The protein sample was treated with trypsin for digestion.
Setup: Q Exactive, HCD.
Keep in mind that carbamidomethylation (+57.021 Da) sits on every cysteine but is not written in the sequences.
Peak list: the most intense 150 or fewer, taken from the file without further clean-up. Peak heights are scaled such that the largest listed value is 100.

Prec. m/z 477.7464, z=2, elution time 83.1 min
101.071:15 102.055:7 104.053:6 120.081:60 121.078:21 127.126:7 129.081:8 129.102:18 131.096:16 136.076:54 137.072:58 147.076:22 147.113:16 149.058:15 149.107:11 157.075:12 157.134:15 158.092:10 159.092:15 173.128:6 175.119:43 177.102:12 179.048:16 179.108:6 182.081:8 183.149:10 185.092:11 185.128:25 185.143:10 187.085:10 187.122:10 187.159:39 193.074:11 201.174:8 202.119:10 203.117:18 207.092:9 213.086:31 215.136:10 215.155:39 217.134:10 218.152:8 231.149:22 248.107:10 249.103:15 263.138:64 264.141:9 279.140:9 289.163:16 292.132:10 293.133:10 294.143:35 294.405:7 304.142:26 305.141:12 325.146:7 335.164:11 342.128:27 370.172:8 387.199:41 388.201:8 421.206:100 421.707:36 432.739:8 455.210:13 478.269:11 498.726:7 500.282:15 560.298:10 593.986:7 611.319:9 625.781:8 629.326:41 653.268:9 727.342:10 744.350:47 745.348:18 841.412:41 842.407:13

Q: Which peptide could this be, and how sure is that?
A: IPDEIPDR [0.99]

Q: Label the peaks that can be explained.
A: 102.055 -> imm(E), 158.092 -> y1-NH3, 175.119 -> y1, 183.149 -> a2, 342.128 -> internal PDE, 370.172 -> y3-NH3, 387.199 -> y3, 388.201 -> y3 iso1, 421.206 -> y7++, 421.707 -> y7++ iso1, 455.210 -> b4, 500.282 -> y4, 611.319 -> y5-H2O, 629.326 -> y5, 744.350 -> y6, 745.348 -> y6 iso1, 841.412 -> y7

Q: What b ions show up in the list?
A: b4.

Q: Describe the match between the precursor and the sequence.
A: The m/z calculates to 477.7482, so the error is -3.7 ppm.

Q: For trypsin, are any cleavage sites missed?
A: Missed cleavages: none.

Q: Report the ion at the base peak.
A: You are looking at y7++ at m/z 421.206, which corresponds to the last 7 residues (PDEIPDR), charge 2+.